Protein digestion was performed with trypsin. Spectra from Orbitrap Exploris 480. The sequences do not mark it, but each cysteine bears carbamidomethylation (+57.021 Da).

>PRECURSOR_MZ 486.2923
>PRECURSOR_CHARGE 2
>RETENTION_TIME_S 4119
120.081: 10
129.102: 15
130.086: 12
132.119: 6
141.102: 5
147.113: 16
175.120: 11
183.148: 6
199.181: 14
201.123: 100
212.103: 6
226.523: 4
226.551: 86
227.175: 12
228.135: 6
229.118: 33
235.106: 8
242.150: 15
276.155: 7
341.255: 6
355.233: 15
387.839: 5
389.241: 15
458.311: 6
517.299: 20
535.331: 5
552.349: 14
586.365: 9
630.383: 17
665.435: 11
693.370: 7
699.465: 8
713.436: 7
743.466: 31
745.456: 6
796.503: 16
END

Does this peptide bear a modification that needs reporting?
No, nothing to report.

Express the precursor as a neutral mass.
The expression (m/z − 1.00728) × 2 evaluates to 970.570 Da.

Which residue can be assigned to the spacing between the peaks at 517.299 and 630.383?
With a residue mass of 113.084, leucine or isoleucine (L/I) matches the gap of 113.084.

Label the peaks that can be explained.
ion	m/z
a2	201.123
b2	229.118
y6	743.466
y4	517.299
y5	630.383
y1	147.113
internal IQ	242.150
y3	389.241
y1-H2O	129.102
internal LIQ	355.233
internal LL-CO	199.181
y1-NH3	130.086
internal LL	227.175
y2	276.155

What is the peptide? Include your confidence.
DLLIQLEK, probability 99%

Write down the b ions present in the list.
b2.

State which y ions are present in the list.
y1, y2, y3, y4, y5 and y6.